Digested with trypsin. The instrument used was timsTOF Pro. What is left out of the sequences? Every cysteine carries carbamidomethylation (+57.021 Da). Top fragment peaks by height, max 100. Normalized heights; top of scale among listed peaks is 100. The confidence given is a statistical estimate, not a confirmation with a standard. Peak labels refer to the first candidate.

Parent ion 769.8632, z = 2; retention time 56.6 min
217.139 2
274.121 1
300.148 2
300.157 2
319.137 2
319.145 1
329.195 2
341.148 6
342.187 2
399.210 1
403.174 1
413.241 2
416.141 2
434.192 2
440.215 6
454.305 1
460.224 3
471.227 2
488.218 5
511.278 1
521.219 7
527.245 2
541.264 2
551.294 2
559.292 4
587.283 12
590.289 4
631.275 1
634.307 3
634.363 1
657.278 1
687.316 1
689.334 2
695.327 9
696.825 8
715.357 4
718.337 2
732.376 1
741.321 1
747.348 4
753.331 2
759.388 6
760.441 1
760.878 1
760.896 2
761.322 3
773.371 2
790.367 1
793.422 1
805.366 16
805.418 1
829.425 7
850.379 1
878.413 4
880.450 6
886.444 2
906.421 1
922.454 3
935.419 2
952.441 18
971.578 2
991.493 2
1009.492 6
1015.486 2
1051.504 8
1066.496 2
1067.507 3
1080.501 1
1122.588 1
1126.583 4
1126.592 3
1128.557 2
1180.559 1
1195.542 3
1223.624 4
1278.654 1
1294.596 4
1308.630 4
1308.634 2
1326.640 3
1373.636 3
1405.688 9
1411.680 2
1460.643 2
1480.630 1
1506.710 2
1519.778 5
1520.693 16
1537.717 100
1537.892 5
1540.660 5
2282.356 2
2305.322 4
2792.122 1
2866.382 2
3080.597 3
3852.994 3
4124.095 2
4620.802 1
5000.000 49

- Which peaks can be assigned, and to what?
  434.192 -> y4 | 521.219 -> y5 +S | 634.307 -> y6 +I | 805.366 -> y8 +GN | 952.441 -> y9 +F | 1051.504 -> y10 +V | 1180.559 -> y11 +E | 1294.596 -> y12 +N | 488.218 -> b4 | 587.283 -> b5 +V | 935.419 -> y9-NH3 | 1373.636 -> y13-H2O | 687.316 -> y13-H2O(2+) | 773.371 -> b7-H2O | 460.224 -> a4 | 559.292 -> a5

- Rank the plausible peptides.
    FPNEVFGNISDDGK, confident, 99%